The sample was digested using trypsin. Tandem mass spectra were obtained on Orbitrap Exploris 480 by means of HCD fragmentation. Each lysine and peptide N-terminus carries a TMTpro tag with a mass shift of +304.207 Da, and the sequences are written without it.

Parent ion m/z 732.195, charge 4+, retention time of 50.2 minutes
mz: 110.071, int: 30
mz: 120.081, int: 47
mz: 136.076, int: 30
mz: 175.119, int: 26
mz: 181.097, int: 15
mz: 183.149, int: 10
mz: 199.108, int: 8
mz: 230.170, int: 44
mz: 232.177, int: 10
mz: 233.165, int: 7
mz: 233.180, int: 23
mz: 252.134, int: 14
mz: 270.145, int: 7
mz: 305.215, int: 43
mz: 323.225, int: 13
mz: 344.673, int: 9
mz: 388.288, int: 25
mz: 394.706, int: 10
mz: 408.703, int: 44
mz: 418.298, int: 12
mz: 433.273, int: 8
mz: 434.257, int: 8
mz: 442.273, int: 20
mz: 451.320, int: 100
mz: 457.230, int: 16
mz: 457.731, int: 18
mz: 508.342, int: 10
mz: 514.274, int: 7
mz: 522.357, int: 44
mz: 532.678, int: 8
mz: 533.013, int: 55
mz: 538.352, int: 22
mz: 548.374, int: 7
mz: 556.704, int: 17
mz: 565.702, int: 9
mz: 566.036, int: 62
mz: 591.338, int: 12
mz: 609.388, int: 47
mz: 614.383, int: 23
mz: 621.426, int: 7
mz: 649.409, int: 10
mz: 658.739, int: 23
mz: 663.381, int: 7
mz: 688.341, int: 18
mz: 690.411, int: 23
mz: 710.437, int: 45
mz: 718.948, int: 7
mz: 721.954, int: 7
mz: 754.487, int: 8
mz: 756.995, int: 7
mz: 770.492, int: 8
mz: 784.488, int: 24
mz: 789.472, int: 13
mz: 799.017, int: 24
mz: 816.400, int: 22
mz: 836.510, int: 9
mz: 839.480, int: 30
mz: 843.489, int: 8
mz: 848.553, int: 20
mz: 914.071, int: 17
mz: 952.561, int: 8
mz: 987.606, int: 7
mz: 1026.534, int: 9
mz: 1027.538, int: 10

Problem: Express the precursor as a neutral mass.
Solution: 2924.751 Da; that is (m/z − 1.00728) times 4.

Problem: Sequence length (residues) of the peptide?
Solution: Its length is 15 residues.

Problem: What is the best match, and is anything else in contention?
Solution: KAKELNVMFIETSAK
Conf.: almost certain

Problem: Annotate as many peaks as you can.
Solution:
120.081	immonium F
305.215	tag ion
451.320	y1
522.357	y2
533.013	b6(3+)
566.036	b7(3+)
609.388	y3
658.739	b9(3+)
710.437	y4
799.017	b6(2+)
839.480	y5
848.553	b7(2+)
914.071	b8(2+)
952.561	y6
987.606	b9(2+)